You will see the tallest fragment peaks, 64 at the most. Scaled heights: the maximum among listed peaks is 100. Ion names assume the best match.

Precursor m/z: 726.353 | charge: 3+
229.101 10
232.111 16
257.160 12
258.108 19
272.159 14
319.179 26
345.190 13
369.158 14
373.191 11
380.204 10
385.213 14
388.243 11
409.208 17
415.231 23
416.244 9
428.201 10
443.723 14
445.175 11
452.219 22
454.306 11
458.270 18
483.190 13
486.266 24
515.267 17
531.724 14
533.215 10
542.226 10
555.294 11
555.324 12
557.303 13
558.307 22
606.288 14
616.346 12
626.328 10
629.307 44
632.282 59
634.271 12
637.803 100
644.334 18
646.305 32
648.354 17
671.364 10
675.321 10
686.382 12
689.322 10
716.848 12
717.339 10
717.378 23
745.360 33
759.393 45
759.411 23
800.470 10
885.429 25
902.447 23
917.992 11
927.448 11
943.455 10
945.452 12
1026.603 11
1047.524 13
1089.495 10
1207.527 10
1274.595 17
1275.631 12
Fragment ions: y5 646.305, y6 759.393, y6^2 380.204, y8 945.452, y11 1274.595, y11^2 637.803, y13^2 716.848, b4 428.201, b6 632.282, b7 745.360, y2-18 257.160, y8-18 927.448, b9-18 885.429, a2 232.111, int IAS 272.159, int PGFI 415.231, int PMTD 445.175, int PGFIA 486.266
Peptide matches:
* C(cam)VAPGFIASPMTDALNEQQK (0.90)
Explained intensity: 41%; Precursor neutral mass: 2176.037 Da; Specificity: one end was not made by the enzyme

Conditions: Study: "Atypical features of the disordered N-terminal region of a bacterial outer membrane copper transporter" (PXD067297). Taxonomy: Caulobacter vibrioides NA1000. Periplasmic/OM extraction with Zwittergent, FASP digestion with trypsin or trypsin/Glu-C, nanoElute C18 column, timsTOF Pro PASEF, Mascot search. Sample details: strain: NA1000; medium: PYE. Proteins were subjected to digestion with trypsin. Recorded on timsTOF Pro.